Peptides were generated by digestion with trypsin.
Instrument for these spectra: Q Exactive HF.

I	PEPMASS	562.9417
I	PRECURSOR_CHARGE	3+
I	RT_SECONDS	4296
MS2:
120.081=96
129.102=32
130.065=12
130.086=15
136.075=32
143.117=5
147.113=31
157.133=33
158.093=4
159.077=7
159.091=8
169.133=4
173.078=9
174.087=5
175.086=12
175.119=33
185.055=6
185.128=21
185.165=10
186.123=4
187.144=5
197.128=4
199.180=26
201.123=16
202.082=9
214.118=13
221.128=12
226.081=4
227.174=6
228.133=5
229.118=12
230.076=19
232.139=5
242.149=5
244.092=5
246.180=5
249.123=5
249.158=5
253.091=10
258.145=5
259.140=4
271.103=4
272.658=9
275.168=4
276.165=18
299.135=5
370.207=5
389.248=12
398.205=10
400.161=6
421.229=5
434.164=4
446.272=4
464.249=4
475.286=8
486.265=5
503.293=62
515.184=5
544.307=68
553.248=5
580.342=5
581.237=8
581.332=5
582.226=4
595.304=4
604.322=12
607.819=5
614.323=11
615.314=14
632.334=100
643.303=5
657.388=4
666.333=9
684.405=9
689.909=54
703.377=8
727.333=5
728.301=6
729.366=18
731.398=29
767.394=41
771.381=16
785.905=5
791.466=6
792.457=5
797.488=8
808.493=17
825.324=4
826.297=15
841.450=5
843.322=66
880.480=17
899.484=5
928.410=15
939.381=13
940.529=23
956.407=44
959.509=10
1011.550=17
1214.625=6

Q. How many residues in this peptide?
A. Residues: 14.

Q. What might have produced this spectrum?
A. DNVDHFDIVENLTR
ID confidence: 0.99
Other candidates: n/a

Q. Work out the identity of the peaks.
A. y1 (175.12); y2 (276.17); y3 (389.25); y4 (503.29); y5 (632.33); y6 (731.40); y8 (959.51); y12++ (729.37); b2 (230.08); b5 (581.24); b6 (728.30); b7 (843.32); b8 (956.41); y1-NH3 (158.09); y2-NH3 (259.14); y3-H2O++ (186.12); y4-NH3 (486.27); y5-H2O (614.32); y5-NH3 (615.31); b7-H2O (825.32); b7-NH3 (826.30); b8-NH3 (939.38); a2 (202.08); a8 (928.41); int(DI-CO) (201.12); int(NV) (214.12); int(EN-H2O) (226.08); int(NL) (228.13); int(DI) (229.12); int(EN) (244.09); int(DH) (253.09); int(DHF) (400.16); int(DHFD) (515.18); imm. F (120.08)
Probable second peptide in the scan: QLKLDPLIYESLQK [z=3] - y1 (147.11); b2 (242.15); y2 (275.17); y4 (475.29); y6 (767.39); b7 (808.49); y7 (880.48)